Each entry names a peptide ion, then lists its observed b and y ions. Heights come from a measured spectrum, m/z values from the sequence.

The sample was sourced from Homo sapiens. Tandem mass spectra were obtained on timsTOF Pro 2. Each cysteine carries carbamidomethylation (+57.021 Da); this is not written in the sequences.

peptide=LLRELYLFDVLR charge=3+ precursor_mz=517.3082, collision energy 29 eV
• 383.277;1000 = b3
• 387.271;259 = y3
• 394.737;522 = b6²⁺
• 502.298;332 = y4
• 512.319;234 = b4
• 625.403;278 = b5
• 649.367;488 = y5
• 662.375;444 = y10²⁺
• 762.451;283 = y6
• 788.466;551 = b6
• 901.551;502 = b7
• 925.514;171 = y7

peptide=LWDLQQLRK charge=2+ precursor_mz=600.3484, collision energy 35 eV
• 300.171;919 = b2
• 303.214;766 = y2
• 415.198;946 = b3
• 416.298;1000 = y3
• 528.282;333 = b4
• 544.357;802 = y4
• 656.340;478 = b5
• 672.415;721 = y5
• 784.399;549 = b6
• 785.499;549 = y6
• 897.483;496 = b7
• 900.526;892 = y7
• 1053.584;459 = b8
• 1086.605;739 = y8

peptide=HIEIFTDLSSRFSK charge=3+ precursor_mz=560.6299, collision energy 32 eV
• 251.150;229 = b2
• 356.193;559 = y6²⁺
• 371.200;982 = b6²⁺
• 412.735;394 = y7²⁺
• 470.248;688 = y8²⁺
• 493.277;412 = b4
• 520.772;665 = y9²⁺
• 537.314;771 = y4
• 624.346;371 = y5
• 640.345;406 = b5
• 650.848;329 = y11²⁺
• 711.378;1000 = y6
• 715.370;759 = y12²⁺
• 741.393;412 = b6
• 767.388;465 = b13²⁺
• 824.462;647 = y7
• 856.420;488 = b7
• 939.489;235 = y8
• 969.504;182 = b8
• 1040.537;218 = y9
• 1187.605;312 = y10

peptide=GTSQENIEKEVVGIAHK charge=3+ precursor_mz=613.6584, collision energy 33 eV
• 284.172;415 = y2
• 312.695;415 = y6²⁺
• 355.209;433 = y3
• 468.293;372 = y4
• 490.798;500 = y9²⁺
• 503.210;390 = b5
• 525.314;433 = y5
• 558.762;329 = b10²⁺
• 617.253;348 = b6
• 624.383;1000 = y6
• 668.883;713 = y12²⁺
• 723.451;342 = y7
• 730.337;439 = b7
• 733.404;921 = y13²⁺
• 742.883;402 = b14²⁺
• 797.433;598 = y14²⁺
• 840.949;792 = y15²⁺
• 852.494;396 = y8
• 859.379;408 = b8
• 980.589;323 = y9
• 987.474;110 = b9
• 1109.631;256 = y10
• 1116.517;219 = b10
• 1215.585;378 = b11
• 1336.758;195 = y12
• 1465.801;262 = y13

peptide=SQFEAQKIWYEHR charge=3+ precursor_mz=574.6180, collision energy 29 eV
• 312.178;231 = y2
• 363.166;256 = b3
• 395.685;440 = y5²⁺
• 441.220;296 = y3
• 516.275;90 = y7²⁺
• 559.785;354 = b9²⁺
• 604.284;141 = y4
• 615.823;235 = y9²⁺
• 680.344;588 = y10²⁺
• 691.305;260 = b6
• 753.878;1000 = y11²⁺
• 790.363;567 = y5
• 903.447;303 = y6
• 932.484;357 = b8
• 1031.542;173 = y7
• 1230.638;329 = y9